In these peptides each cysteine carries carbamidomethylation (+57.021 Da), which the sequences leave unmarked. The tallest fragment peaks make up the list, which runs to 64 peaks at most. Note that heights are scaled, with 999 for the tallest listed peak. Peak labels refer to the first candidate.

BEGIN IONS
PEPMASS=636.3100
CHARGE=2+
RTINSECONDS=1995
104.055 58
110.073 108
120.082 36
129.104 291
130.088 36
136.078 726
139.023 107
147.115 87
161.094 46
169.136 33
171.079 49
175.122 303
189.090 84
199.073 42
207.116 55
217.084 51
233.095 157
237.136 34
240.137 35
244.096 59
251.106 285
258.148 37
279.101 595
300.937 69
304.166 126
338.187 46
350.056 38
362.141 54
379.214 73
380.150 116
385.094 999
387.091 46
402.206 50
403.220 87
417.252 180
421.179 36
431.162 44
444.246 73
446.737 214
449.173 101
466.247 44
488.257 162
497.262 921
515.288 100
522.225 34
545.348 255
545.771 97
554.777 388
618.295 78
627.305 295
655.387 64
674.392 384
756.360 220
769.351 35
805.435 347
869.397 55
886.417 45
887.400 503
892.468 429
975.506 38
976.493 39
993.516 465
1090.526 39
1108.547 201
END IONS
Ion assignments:
104.055: immonium M
136.078: immonium Y
161.094: int(TS-CO)
171.079: int(TS-H2O)
175.122: y1
189.090: int(TS)
199.073: int(DT-H2O)
217.084: int(DT)
240.137: int(EK-H2O)
251.106: a2
258.148: int(EK)
279.101: b2
304.166: y2
362.141: b3-H2O
380.150: b3
403.220: y6++
417.252: y3
446.737: y7++
449.173: b4-H2O
488.257: y8-H2O++
497.262: y8++
545.348: y4
545.771: y9-H2O++
554.777: y9++
627.305: precursor-H2O++
674.392: y5
805.435: y6
892.468: y7
975.506: y8-H2O
976.493: y8-NH3
993.516: y8
1090.526: y9-H2O
1108.547: y9
Sequence: YDTSMEKLER, probability 99%
PTMs: none
Precursor mass error: +15.0 ppm
Matched intensity: 66%
Bond coverage: 9 of 9
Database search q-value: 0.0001
Precursor neutral mass: 1270.605 Da
Order not shown by the fragments: none

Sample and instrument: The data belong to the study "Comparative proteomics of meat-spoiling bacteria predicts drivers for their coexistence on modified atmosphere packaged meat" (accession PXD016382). The sample: material: bacterial cells; medium: meat simulation medium; time: exponential growth phase. Digestion was done with trypsin. Mass spectrometer Q Exactive HF-X, fragmentation HCD.